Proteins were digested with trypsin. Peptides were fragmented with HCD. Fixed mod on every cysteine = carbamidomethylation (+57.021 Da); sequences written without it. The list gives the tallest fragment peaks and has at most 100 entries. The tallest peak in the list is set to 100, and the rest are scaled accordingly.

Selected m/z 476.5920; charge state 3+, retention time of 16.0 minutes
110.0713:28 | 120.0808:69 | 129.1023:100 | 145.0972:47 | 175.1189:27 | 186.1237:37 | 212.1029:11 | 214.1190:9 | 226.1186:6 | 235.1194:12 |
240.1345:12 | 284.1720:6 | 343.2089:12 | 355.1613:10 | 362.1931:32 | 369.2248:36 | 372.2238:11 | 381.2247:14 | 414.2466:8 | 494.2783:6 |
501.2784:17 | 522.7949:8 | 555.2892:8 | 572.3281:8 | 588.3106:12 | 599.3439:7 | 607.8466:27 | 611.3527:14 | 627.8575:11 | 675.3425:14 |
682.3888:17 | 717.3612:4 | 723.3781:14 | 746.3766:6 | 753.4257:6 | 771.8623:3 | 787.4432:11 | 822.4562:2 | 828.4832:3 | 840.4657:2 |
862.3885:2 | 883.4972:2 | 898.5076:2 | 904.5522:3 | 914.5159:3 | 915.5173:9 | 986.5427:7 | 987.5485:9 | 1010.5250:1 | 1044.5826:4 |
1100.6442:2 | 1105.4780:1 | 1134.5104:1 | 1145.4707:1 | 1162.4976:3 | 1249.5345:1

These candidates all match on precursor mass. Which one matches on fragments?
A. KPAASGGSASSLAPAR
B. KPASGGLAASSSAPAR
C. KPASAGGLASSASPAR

B; KPASGGLAASSSAPAR.

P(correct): 99%
Peak labels: 175.1189 [y(1)] | 343.2089 [y(3)] | 414.2466 [y(4)] | 501.2784 [y(5)] | 588.3106 [y(6)] | 611.3527 [b(7)] | 675.3425 [y(7)] | 682.3888 [b(8)] | 746.3766 [y(8)] | 753.4257 [b(9)] | 840.4657 [b(10)]